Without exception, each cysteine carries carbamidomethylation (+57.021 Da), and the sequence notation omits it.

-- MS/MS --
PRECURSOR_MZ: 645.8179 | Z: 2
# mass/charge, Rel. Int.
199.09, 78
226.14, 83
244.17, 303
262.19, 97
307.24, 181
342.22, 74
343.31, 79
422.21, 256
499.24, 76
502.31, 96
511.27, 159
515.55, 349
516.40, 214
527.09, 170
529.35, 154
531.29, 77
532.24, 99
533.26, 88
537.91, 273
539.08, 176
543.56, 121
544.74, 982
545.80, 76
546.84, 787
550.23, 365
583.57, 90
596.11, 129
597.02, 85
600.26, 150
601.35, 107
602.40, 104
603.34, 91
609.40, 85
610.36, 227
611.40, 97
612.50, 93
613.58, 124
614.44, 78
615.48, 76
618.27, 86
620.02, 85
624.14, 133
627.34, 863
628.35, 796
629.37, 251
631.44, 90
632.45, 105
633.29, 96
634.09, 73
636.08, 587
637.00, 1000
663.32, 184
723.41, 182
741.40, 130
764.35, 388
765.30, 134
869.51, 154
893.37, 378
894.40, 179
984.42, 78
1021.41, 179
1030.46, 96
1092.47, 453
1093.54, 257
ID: VVAQETIQDCK
Confidence: high
Molecular formula: C53H91N15O20S | Error: -5.7 ppm | Intensity explained: 43%
Annotated peaks: 199.09 = b2 | 307.24 = y2 | 422.21 = y3 | 499.24 = a5 | 511.27 = y8++ | 532.24 = y4-H2O | 546.84 = y9++ | 550.23 = y4 | 610.36 = b6-H2O | 611.40 = b6-H2O isotope | 637.00 = parent-H2O++ | 663.32 = y5 | 723.41 = b7-H2O | 741.40 = b7 | 764.35 = y6 | 765.30 = y6 isotope | 869.51 = b8 | 893.37 = y7 | 894.40 = y7 isotope | 984.42 = b9 | 1021.41 = y8 | 1092.47 = y9 | 1093.54 = y9 isotope

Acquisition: Organism: Magallana gigas. Experimental condition: material: gill mitochondria; extract: phosphoprotein-enriched mitochondrial proteins. The enzyme used for digestion was trypsin. Fragment masses are of low resolution, good to about 0.5 m/z.